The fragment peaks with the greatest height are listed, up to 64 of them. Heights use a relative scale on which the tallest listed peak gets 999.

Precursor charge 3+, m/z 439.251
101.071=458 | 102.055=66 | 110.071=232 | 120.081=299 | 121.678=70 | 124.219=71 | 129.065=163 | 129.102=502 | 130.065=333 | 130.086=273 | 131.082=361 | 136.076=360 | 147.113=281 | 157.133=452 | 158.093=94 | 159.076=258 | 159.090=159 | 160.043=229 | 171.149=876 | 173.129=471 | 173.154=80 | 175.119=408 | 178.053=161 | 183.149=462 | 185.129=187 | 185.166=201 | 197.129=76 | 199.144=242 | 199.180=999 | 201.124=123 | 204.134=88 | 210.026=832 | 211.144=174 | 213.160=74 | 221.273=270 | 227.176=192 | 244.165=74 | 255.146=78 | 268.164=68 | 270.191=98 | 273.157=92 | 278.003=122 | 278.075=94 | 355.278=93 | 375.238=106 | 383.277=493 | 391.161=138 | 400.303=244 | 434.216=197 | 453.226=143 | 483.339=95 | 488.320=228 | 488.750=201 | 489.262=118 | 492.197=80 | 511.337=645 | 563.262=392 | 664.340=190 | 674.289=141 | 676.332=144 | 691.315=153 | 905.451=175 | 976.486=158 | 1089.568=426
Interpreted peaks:
102.055	imm. E
129.102	y1-H2O
130.086	y1-NH3
147.113	y1
199.180	a2
204.134	y2
227.176	b2
273.157	y3-H2O
453.226	y8²⁺
488.750	y9²⁺
489.262	y5
905.451	y8
976.486	y9
1089.568	y10
First choice: LILAMERPTSGK
How sure: almost certain
Modifications: none | Calculated mass: 1314.7330 Da | Explained intensity: 24% | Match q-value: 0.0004 | Measured neutral mass: 1314.731 Da | Order not shown by the fragments: M5-R7, P8-S10

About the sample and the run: Peptides were produced with trypsin as the protease. The spectra were recorded on Orbitrap Fusion. Fragment peaks have been charge-reduced to 1+ wherever their charge could be determined.